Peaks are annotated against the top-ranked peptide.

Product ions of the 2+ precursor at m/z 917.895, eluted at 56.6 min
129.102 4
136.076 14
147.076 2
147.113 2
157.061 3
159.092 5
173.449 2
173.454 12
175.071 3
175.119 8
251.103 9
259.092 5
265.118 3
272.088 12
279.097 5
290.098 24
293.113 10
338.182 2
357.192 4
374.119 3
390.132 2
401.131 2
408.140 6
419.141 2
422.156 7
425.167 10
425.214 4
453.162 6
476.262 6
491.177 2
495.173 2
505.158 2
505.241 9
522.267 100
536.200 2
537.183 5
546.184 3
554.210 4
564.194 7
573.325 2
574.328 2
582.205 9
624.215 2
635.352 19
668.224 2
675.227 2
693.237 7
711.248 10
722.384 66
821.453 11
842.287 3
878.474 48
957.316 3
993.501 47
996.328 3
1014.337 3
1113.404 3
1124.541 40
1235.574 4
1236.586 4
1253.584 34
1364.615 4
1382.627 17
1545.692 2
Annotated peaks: 175.119 = y1+, 338.182 = y2+, 425.214 = y3+, 522.267 = y4+, 635.352 = y5+, 722.384 = y6+, 821.453 = y7+, 878.474 = y8+, 993.501 = y9+, 1124.541 = y10+, 1253.584 = y11+, 1382.627 = y12+, 1545.692 = y13+, 175.071 = b2+, 290.098 = b3+, 453.162 = b4+, 582.205 = b5+, 711.248 = b6+, 842.287 = b7+, 957.316 = b8+, 1014.337 = b9+, 1113.404 = b10+, 505.241 = y4-NH3+, 1235.574 = y11-H2O+, 1364.615 = y12-H2O+, 157.061 = b2-H2O+, 272.088 = b3-H2O+, 564.194 = b5-H2O+, 693.237 = b6-H2O+, 996.328 = b9-H2O+, 147.076 = a2+, 425.167 = a4+, 554.210 = a5+, 251.103 = int SY, 259.092 = int EE, 265.118 = int YE-CO, 279.097 = int DY, 293.113 = int YE, 390.132 = int EEM, 408.140 = int DYE, 422.156 = int YEE, 495.173 = int SDYE, 505.158 = int EEMD, 537.183 = int DYEE, 136.076 = immonium Y, 1236.586 = y11-H2O+ M+1
Possible identities:
1. SSDYEEMDGVSLPSYR	99%
PTMs: none
Elemental formula: C77H115N19O31S
Calculated monoisotopic mass: 1833.7727 Da
Intensity explained: 91%
Bond coverage: 14 of 15
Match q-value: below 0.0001
Protein: Phospho-2-dehydro-3-deoxyheptonate aldolase (aroH, A0AA86AMA8)
Location: 117-132

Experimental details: The study covers Sulfurospirillum multivorans and Sulfurospirillum cavolei NBRC 109482. Sample details: material: cells; extract: crude extract, short SDS gel cleanup. The protease here was trypsin. Run on Orbitrap Fusion, fragmented with HCD.